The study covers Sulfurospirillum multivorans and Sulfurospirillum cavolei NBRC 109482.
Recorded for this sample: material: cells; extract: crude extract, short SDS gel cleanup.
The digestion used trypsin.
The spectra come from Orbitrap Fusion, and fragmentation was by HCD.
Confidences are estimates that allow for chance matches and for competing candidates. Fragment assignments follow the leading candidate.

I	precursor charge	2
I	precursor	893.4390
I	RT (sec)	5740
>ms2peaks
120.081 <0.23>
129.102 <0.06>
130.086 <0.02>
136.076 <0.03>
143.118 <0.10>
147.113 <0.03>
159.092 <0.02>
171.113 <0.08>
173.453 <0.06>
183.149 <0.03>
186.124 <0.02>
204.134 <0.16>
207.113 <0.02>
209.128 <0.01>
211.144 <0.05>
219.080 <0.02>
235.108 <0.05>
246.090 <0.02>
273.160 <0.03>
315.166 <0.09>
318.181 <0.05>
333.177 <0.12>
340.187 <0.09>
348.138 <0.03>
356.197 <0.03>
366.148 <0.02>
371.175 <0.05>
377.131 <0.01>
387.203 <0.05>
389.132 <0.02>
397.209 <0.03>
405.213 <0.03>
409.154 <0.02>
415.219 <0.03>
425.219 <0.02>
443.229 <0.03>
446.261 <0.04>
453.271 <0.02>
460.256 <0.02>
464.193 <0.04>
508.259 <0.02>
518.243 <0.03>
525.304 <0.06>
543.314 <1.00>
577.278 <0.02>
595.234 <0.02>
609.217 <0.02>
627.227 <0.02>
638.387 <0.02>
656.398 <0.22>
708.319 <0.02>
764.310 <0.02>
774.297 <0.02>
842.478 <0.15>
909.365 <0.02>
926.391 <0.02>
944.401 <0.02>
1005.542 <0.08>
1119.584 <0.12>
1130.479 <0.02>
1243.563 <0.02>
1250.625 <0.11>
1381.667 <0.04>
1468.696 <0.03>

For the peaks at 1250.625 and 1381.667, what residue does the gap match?
They sit 131.042 apart, and that matches methionine (M) (residue mass 131.040).

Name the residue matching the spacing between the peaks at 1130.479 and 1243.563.
A difference of 113.084 is observed; it matches leucine or isoleucine (L/I), residue mass 113.084.

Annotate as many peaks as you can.
147.113,y1 +K
204.134,y2 +G
333.177,y3 +E
446.261,y4 +L
543.314,y5 +P
656.398,y6 +L
842.478,y7 +W
1005.542,y8 +Y
1119.584,y9 +N
1250.625,y10 +M
1381.667,y11 +M
1468.696,y12 +S
171.113,b2 +GI
318.181,b3 +F
405.213,b4 +S
944.401,b8
1130.479,b9 +W
1243.563,b10 +L
129.102,y1-H2O
130.086,y1-NH3
186.124,y2-H2O
315.166,y3-H2O
525.304,y5-H2O
638.387,y6-H2O
387.203,b4-H2O
518.243,b5-H2O
764.310,b7-NH3
926.391,b8-H2O
143.118,a2
183.149,internal LP-CO
207.113,internal FS-CO
211.144,internal LP
219.080,internal SM
235.108,internal FS
246.090,internal MN
340.187,internal PLE
348.138,internal FSM-H2O
366.148,internal FSM
377.131,internal MMN
397.209,internal PLEG
409.154,internal MNY
453.271,internal LPLE
464.193,internal NYW
577.278,internal NYWL
595.234,internal MNYW
120.081,immonium F
136.076,immonium Y
159.092,immonium W

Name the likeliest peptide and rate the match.
GIFSMMNYWLPLEGK (99%)

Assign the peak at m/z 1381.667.
The ion y11 accounts for m/z 1381.667: the last 11 residues (MMNYWLPLEGK), charge 1+.